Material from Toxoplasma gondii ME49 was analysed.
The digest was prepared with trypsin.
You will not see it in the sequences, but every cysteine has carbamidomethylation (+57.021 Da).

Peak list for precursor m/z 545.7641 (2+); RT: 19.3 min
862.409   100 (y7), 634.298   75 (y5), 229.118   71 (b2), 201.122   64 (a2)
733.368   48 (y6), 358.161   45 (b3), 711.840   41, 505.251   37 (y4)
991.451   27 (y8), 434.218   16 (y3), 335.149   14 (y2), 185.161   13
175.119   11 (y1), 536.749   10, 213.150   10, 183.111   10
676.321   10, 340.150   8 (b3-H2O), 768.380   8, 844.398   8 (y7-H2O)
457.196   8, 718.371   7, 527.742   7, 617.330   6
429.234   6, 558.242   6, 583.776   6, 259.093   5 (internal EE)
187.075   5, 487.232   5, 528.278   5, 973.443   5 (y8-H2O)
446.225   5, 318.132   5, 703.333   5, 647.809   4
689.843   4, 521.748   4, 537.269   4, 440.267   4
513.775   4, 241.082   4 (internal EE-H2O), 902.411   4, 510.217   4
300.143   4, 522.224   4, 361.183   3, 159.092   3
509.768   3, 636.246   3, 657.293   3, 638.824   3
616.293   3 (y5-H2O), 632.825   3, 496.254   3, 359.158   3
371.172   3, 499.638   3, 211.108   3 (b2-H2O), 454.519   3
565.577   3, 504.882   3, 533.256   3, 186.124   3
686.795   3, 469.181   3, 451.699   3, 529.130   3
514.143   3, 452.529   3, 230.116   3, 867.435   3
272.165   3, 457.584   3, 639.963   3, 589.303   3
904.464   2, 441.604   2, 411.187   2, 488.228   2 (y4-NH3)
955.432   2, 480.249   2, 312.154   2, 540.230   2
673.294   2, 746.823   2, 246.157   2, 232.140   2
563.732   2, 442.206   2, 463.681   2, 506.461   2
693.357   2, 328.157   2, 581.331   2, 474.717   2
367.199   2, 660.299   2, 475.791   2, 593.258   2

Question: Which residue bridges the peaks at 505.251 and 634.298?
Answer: The spacing comes out at 129.047. That corresponds to glutamate (E), residue mass 129.043.

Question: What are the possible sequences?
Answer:
* VEEVEAVCR - 99%

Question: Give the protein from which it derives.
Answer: AP2 domain transcription factor AP2XII-1 (AP2XII1, S8EQW3), residues 114 to 122.